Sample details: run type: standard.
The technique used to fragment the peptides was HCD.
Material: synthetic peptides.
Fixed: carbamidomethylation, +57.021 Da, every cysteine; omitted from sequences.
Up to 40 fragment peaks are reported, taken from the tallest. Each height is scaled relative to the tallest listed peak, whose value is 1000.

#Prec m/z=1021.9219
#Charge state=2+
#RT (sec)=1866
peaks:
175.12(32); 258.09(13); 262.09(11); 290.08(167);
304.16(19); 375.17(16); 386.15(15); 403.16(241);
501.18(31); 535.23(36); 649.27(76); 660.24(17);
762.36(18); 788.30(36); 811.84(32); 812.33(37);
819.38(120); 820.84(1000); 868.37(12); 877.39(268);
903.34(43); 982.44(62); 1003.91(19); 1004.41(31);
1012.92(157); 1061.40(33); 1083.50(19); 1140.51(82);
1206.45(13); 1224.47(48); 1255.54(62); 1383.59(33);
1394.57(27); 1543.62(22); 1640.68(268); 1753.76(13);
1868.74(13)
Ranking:
* CELPCQDGTYGLNCAER (99%)
PTMs: only the fixed ones; Chemical formula: C81H127N25O31S3; Precursor error: +0.0 ppm; Bond coverage: 14 of 16; Precursor neutral mass: 2041.829 Da; Order not fixed by the main ion series: C1-E2, C14-A15
What each peak is:
175.12 y1+
304.16 y2+
535.23 y4+
649.27 y5+
762.36 y6+
819.38 y7+
982.44 y8+
1083.50 y9+
1140.51 y10+
1255.54 y11+
1383.59 y12+
1543.62 y13+
1640.68 y14+
820.84 y14++
1753.76 y15+
877.39 y15++
290.08 b2+
403.16 b3+
660.24 b5+
788.30 b6+
903.34 b7+
1061.40 b9+
1224.47 b10+
1394.57 b12+
1868.74 b16+
811.84 y14-H2O++
812.33 y14-NH3++
868.37 y15-H2O++
1206.45 b10-H2O+
262.09 a2+
375.17 a3+
1012.92 precursor-H2O++
258.09 int PC
386.15 int PCQ
501.18 int PCQD